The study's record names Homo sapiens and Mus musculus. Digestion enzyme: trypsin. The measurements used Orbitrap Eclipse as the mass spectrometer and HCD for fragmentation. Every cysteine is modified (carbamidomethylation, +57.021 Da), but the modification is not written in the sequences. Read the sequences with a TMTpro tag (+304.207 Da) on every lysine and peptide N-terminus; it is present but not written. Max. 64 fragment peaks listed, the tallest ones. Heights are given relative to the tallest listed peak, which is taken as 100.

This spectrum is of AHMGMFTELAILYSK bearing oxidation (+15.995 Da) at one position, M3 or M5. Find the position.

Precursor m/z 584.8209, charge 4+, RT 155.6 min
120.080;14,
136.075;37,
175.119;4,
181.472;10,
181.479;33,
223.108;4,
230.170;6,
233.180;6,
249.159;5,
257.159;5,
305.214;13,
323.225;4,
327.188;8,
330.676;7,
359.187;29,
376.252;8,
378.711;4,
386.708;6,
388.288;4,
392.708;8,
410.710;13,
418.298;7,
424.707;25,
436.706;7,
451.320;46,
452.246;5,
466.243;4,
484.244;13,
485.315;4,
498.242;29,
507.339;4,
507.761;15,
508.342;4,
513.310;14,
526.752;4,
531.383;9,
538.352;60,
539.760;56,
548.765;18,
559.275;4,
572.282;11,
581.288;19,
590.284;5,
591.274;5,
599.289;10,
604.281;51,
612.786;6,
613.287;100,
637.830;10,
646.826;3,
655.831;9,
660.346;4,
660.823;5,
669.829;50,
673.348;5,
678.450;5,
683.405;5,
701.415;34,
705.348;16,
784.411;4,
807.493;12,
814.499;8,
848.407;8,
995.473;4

The residue carrying it is M3: AHM[Oxidation]GMFTELAILYSK. The signal assigned to b3^2+ at 330.676, b4^2+ at 359.187 and b3 at 660.346 is compatible with M3 and not with M5.

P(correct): 99%
Matched peaks:
m/z 120.080: imm F
m/z 136.075: imm Y
m/z 257.159: b2^2+
m/z 305.214: tag ion
m/z 330.676: b3^2+
m/z 359.187: b4^2+
m/z 376.252: b1
m/z 424.707: b5^2+
m/z 451.320: y1
m/z 485.315: a2
m/z 498.242: b6^2+
m/z 513.310: b2
m/z 538.352: y2
m/z 539.760: b7-18^2+
m/z 548.765: b7^2+
m/z 604.281: b8-18^2+
m/z 613.287: b8^2+
m/z 660.346: b3
m/z 660.823: b9-18^2+
m/z 669.829: b9^2+
m/z 683.405: y3-18
m/z 701.415: y3
m/z 705.348: b10^2+
m/z 784.411: b5-64
m/z 814.499: y4
m/z 848.407: b5
m/z 995.473: b6